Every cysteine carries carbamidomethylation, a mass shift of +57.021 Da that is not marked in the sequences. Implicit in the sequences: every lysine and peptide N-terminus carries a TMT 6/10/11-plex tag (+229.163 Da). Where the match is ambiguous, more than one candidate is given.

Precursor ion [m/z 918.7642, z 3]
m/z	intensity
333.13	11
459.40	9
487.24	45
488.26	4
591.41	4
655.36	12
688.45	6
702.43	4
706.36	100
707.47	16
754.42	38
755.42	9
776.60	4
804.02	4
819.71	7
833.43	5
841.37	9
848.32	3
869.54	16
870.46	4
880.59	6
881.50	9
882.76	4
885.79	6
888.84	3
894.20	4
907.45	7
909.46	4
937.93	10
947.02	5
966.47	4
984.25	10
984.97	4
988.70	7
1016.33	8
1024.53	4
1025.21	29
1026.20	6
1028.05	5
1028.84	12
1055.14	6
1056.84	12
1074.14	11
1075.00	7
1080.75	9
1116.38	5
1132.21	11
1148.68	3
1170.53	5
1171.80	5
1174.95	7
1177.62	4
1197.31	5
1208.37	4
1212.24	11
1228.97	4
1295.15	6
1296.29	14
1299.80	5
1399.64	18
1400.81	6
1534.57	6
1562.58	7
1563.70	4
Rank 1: SGIPAVSFCFCEDADYPYLGTR - 0.99
Mods: only the fixed ones
Molecular formula: C120[13C]4H181N28[15N]O38S2
Precursor mass error: +1.4 ppm
Matched intensity: 53%
Backbone bonds with an ion: 9 of 21
Source protein: Transferrin receptor protein 1 (Tfrc, Q62351)
Peptide ends: one end was not made by the enzyme
Order taken from the database: S1-I3, P4-A5, S7-C9, F10-E12, D13-A14, P17-L19, G20-R22
Peak assignments:
ion	m/z
y(3)	333.13
a(3)	459.40
b(3)	487.24
b(3) iso1	488.26
b(5)	655.36
y(6)	706.36
y(6) iso1	707.47
b(6)	754.42
b(6) iso1	755.42
y(13)++	804.02
b(7) or b(13)-H2O++	841.37
y(7)	869.54
y(7) iso1	870.46
b(14)++	885.79
y(8)-H2O	966.47
y(8)	984.25
b(16)++	1025.21
b(9)	1148.68
y(10)	1170.53

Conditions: Species listed for the study: Homo sapiens and Mus musculus. Sample details: material: sorted blood reticulocytes; method: TMT multiplexed, SPS-MS3 with FAIMS; fraction: BPRP fraction 08. enzyme=trypsin. Fragmentation | CID. Low-resolution MS/MS; allow 0.5 m/z on fragment masses.